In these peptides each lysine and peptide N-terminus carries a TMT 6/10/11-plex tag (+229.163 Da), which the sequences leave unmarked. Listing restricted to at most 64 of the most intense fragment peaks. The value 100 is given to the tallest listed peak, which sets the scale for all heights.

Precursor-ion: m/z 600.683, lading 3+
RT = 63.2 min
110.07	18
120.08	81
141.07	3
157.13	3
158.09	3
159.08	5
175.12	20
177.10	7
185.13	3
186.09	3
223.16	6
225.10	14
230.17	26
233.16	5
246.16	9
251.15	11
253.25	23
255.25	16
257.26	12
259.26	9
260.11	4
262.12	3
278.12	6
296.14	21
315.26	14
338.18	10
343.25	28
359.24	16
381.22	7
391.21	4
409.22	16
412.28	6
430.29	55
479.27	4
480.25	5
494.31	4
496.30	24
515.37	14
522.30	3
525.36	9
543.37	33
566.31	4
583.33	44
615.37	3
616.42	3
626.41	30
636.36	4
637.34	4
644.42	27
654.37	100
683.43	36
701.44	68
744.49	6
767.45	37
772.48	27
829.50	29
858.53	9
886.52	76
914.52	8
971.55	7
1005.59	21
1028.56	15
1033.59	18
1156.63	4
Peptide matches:
1. ISITGAGGFIASHLAR 0.50
2. ISITGAGGFIASHIAR 0.50
Assignments (top candidate): y1 (175.12); y2 (246.16); y3 (359.24); y4 (496.30); y5 (583.33); y6 (654.37); y7 (767.45); y8 (914.52); y9 (971.55); y10 (1028.56); y12 (1156.63); b1 (343.25); b2 (430.29); b3 (543.37); b4 (644.42); b5 (701.44); b6 (772.48); b7 (829.50); b8 (886.52); b9 (1033.59); y1-NH3 (158.09); y4-NH3 (479.27); y5-NH3 (566.31); y6-H2O (636.36); y6-NH3 (637.34); b2-H2O (412.28); b3-H2O (525.36); b4-H2O (626.41); b5-H2O (683.43); a1 (315.26); a3 (515.37); a4 (616.42); a6 (744.49); a8 (858.53); a9 (1005.59); int TG-H2O (141.07); int IA-CO (157.13); int TG (159.08); int IA (185.13); int GAG (186.09); int HL-CO (223.16); int SH (225.10); int HL (251.15); int GGF (262.12); int ASH-H2O (278.12); int ASH (296.14); int SHL (338.18); int IASH (409.22); imm H (110.07); imm F (120.08); cleaved tag (230.17)

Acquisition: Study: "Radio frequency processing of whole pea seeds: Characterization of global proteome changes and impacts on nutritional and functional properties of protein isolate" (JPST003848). Sample source (organism): Lathyrus oleraceus subsp. oleraceus. The sample: material: seed protein isolate. Digest: trypsin. Instrument | Q Exactive.